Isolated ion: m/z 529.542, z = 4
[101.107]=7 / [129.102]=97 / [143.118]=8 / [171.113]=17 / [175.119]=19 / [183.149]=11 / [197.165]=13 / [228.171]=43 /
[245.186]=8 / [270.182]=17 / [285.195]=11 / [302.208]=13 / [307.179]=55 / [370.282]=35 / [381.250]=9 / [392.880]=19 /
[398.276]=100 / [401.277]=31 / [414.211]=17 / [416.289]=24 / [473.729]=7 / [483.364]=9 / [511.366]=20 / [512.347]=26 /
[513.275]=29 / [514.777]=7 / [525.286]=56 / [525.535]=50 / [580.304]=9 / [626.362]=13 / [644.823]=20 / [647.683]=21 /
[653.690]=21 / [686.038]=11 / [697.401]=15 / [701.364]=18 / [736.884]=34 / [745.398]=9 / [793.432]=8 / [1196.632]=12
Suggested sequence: RQEVIALEQERRGFVER
Estimated confidence: secure, 99%
Chemical formula: C90H151N31O28 | Matched intensity: 45% | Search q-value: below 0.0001 | From protein: Outer membrane chaperone Skp (OmpH) (Amuc_0405, B2UND1) | Position in protein: 101-117 | Neutral mass: 2114.139 Da
Peak annotations: {"175.119": "y1", "307.179": "y7^3", "392.880": "y9^3", "745.398": "y12^2", "653.690": "y16^3", "414.211": "b3", "513.275": "b4", "626.362": "b5", "697.401": "b6", "1196.632": "b10", "647.683": "b16^3", "580.304": "y9-NH3^2", "644.823": "y10-NH3^2", "701.364": "y11-NH3^2", "736.884": "y12-NH3^2", "793.432": "y13-NH3^2", "525.286": "parent-NH3^4", "525.535": "parent-NH3^4 isotope"}

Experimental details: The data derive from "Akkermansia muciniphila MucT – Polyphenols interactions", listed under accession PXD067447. Biological source: Akkermansia muciniphila ATCC BAA-835. Recorded for this sample: strain: MucT (ATCC BAA-835); material: cells; medium: basal medium; treatment: vehicle control; time: 21 h. Cleavage enzyme: trypsin. Which instrument and fragmentation? Orbitrap Exploris 480 and HCD.